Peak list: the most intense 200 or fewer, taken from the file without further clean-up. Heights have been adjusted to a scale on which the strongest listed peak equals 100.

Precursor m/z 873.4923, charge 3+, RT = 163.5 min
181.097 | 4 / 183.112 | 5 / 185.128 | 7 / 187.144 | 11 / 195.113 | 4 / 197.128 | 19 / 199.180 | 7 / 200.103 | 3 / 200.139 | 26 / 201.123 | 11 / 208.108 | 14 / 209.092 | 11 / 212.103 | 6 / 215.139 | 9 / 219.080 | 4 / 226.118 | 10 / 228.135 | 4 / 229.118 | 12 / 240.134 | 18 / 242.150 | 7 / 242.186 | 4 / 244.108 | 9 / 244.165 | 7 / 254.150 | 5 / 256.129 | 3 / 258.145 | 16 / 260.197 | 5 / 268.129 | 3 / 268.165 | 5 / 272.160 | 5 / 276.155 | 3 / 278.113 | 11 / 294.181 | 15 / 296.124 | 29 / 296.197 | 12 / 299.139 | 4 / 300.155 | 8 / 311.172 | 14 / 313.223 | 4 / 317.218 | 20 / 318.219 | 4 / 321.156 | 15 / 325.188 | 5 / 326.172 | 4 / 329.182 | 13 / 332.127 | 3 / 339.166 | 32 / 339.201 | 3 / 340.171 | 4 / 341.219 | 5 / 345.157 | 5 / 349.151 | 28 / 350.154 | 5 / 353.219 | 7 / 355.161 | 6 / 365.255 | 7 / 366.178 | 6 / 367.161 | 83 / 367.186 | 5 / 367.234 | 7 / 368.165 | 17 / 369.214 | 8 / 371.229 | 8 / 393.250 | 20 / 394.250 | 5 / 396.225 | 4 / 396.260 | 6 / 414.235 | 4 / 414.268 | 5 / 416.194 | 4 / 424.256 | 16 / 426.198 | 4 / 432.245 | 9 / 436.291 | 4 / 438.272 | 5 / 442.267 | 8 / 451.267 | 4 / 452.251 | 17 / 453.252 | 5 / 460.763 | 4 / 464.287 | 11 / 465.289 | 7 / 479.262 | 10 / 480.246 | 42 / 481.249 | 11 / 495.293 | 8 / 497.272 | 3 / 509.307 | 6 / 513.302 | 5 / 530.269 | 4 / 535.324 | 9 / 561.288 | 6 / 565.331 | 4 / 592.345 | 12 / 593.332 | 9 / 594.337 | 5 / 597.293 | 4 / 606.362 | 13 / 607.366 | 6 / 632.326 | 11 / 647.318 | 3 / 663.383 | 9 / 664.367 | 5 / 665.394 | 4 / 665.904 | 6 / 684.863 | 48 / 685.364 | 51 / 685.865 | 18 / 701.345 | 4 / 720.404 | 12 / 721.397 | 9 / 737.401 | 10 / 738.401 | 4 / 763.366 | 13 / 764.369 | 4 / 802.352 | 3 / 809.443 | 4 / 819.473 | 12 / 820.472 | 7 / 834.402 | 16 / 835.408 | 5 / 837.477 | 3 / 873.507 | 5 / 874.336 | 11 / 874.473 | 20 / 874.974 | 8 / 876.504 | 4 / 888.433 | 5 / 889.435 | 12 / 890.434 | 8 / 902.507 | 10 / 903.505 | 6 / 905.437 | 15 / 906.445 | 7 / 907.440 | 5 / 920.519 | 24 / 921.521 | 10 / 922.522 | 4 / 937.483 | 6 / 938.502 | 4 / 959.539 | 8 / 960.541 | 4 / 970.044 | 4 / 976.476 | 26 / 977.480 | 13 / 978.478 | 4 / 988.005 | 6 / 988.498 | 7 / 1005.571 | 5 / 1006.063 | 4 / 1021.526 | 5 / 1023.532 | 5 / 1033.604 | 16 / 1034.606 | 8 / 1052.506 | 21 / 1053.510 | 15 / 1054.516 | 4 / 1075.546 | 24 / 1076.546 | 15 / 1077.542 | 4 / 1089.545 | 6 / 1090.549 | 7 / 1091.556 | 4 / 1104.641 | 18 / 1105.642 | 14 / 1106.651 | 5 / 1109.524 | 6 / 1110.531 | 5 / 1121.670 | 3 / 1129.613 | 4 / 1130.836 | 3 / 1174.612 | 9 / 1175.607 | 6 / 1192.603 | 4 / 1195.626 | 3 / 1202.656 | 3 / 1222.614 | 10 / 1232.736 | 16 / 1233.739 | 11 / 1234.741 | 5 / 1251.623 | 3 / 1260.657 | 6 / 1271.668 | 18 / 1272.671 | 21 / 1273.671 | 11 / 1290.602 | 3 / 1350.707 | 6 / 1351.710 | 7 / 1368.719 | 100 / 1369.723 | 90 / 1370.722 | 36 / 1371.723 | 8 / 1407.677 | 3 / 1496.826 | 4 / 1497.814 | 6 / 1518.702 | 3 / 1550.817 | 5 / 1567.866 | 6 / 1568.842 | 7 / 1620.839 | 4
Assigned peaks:
  260.197 y2+ +IK
  317.218 y3+ +G
  432.245 y4+ +D
  561.288 y5+ +E
  632.326 y6+ +A
  763.366 y7+ +M
  834.402 y8+ +A
  905.437 y9+ +A
  976.476 y10+ +A
  1075.546 y11+ +V
  1174.612 y12+ +V
  1271.668 y13+ +P
  1368.719 y14+ +P
  684.863 y14++
  1496.826 y15+ +K
  226.118 b2+ +QP
  497.272 b5+ +SAL
  837.477 b9+
  242.186 y2-H2O+
  414.235 y4-H2O+
  1350.707 y14-H2O+
  1550.817 y16-NH3+
  208.108 b2-H2O+
  209.092 b2-NH3+
  296.124 b3-NH3+
  366.178 b4-H2O+
  367.161 b4-NH3+
  479.262 b5-H2O+
  480.246 b5-NH3+
  592.345 b6-H2O+
  593.332 b6-NH3+
  663.383 b7-H2O+
  664.367 b7-NH3+
  720.404 b8-H2O+
  819.473 b9-H2O+
  920.519 b10-H2O+
  1033.604 b11-H2O+
  1104.641 b12-H2O+
  1232.736 b13-H2O+
  665.394 b14-H2O++
  183.112 int VT-H2O
  185.128 int AL
  187.144 int TI-CO
  195.113 int PP
  197.128 int PV
  200.139 int AK
  201.123 int VT
  215.139 int TI
  228.135 int AGV
  240.134 int GVT-H2O
  242.150 int IAG
  254.150 int SAL-H2O
  256.129 int PSA
  258.145 int GVT
  272.160 int SAL
  294.181 int PPV
  296.197 int PVV
  313.223 int IAK
  329.182 int AGVT
  332.127 int MAE
  341.219 int IAGV
  345.157 int AAAM
  367.234 int PVVA
  369.214 int PSAL
  371.229 int GVTI
  393.250 int PPVV
  438.272 int PVVAA
  464.287 int PPVVA
  509.307 int PVVAAA
  535.324 int PPVVAA
  318.219 y3+ isotope
  368.165 b4-NH3+ isotope
  394.250 int PPVV isotope
  465.289 int PPVVA isotope
  481.249 b5-NH3+ isotope
  594.337 b6-NH3+ isotope
  685.364 y14++ isotope
  685.865 y14++ 2nd isotope
  764.369 y7+ isotope
  820.472 b9-H2O+ isotope
  835.408 y8+ isotope
  906.445 y9+ isotope
  921.521 b10-H2O+ isotope
  922.522 b10-H2O+ 2nd isotope
  977.480 y10+ isotope
  978.478 y10+ 2nd isotope
  1034.606 b11-H2O+ isotope
  1076.546 y11+ isotope
  1077.542 y11+ 2nd isotope
  1105.642 b12-H2O+ isotope
  1106.651 b12-H2O+ 2nd isotope
  1175.607 y12+ isotope
  1233.739 b13-H2O+ isotope
  1234.741 b13-H2O+ 2nd isotope
  1272.671 y13+ isotope
  1273.671 y13+ 2nd isotope
  1351.710 y14-H2O+ isotope
  1369.723 y14+ isotope
  1370.722 y14+ 2nd isotope
  1371.723 y14+ 3rd isotope
Proposed peptides:
1) QPSALIAGVTIAKPPVVAAAMAEDGIK - 0.99
Elemental formula: C117H200N30O35S
Matched intensity: 67%
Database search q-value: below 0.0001
From protein: DsrE/DsrF-like family protein (CT1007, Q8KDN8)
Organism: Chlorobaculum tepidum
Observed mass: 2617.455 Da
Order taken from the database: Q1-P2, S3-L5, I6-V9, T10-A12, I26-K27

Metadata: Biological source: Chlorobaculum tepidum TLS. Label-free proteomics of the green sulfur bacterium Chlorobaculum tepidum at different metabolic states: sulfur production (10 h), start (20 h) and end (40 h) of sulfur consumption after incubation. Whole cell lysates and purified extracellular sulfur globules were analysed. The sample was digested using trypsin. Precursor fragmentation: HCD.